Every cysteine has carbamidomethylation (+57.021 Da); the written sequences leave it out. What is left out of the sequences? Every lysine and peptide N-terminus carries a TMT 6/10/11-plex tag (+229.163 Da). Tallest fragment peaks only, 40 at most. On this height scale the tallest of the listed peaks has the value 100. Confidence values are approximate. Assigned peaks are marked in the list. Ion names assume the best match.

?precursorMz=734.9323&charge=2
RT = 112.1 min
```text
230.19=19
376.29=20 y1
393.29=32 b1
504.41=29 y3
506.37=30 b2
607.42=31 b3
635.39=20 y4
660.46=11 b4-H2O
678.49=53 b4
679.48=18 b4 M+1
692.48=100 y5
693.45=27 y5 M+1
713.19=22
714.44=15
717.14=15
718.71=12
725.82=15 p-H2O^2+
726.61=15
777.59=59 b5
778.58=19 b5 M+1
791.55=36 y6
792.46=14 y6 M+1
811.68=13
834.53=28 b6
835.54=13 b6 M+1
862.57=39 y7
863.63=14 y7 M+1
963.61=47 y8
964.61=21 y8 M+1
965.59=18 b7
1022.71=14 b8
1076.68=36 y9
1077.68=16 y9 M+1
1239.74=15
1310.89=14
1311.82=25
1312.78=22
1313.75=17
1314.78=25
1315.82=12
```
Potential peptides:
1) YLTAVGMGAK, 99%
Monoisotopic mass: 1467.8525 Da
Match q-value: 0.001
Protein match: Ephrin type-A receptor 2 (EPHA2, P29317)
Protein positions: 334-343
Species: Homo sapiens

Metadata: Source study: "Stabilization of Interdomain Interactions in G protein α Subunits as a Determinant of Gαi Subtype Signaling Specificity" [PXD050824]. Sampled organism(s): Homo sapiens. The peptides come from proteins digested with trypsin. Fragmentation: CID; instrument: Orbitrap Fusion. Expect fragment mass errors of up to 0.5 m/z.